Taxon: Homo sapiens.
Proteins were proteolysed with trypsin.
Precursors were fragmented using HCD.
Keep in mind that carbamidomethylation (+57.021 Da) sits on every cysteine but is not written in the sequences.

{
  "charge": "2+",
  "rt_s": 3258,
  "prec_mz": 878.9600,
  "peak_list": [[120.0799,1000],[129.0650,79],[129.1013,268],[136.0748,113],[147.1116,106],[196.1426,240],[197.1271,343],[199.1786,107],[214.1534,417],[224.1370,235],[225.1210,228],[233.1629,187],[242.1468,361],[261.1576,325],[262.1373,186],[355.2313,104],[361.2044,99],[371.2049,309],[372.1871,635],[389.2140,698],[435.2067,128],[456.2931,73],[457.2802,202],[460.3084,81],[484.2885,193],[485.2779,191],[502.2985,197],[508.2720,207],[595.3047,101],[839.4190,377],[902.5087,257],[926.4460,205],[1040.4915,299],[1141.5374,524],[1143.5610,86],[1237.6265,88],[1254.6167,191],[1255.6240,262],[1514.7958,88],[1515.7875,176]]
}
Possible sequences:
1. QLFLITNSPFSFVDK at M+1 [90%]
Modified residues: none; Molecular formula: C84H126N18O23; Calculated monoisotopic mass: 1754.9243 Da; Matched intensity: 78%; Backbone bonds with an ion: 12 of 14; Source protein: 5'-nucleotidase domain-containing protein 2 (NT5DC2, Q9H857); Taxon: Homo sapiens
Fragment annotation: F immonium = 120.0799; y1-H2O = 129.1013; y1 = 147.1116; a2 = 214.1534; b2-H2O = 224.1370; b2-NH3 = 225.1210; int(LF-CO) = 233.1629; b2 = 242.1468; int(LF) = 261.1576; y2 = 262.1373; y3 = 361.2044; b3-H2O = 371.2049; b3-NH3 = 372.1871; b3 = 389.2140; b4-H2O = 484.2885; b4-NH3 = 485.2779; b4 = 502.2985; y4 = 508.2720; y5 = 595.3047; y7 = 839.4190; y8 = 926.4460; y9 = 1040.4915; y10 = 1141.5374; y11 = 1254.6167; y11 M+1 = 1255.6240